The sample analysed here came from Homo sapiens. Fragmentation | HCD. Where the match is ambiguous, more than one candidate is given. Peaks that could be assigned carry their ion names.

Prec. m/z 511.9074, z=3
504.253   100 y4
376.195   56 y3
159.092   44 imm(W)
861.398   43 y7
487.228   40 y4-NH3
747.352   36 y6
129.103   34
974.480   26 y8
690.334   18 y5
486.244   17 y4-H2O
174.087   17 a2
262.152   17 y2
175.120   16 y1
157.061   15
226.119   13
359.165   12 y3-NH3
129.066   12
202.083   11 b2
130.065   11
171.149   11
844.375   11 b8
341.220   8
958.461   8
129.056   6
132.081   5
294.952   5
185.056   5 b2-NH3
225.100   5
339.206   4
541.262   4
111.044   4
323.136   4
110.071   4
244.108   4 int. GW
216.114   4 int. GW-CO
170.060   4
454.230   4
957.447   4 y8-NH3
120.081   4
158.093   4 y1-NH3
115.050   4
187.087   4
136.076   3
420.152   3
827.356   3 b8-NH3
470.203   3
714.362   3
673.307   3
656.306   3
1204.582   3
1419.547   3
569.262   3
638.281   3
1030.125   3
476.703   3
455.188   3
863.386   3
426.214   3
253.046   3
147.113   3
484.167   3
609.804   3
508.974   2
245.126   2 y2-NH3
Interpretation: NSDDKLNGWQNSR 99%
Elemental formula: C62H96N22O24
Monoisotopic mass: 1532.6968 Da
Mass error: +2.3 ppm
Backbone bonds with an ion: 9 of 12
Taxon: Homo sapiens
Measured neutral mass: 1532.700 Da
Order not shown by the fragments: N1-S2, D3-K5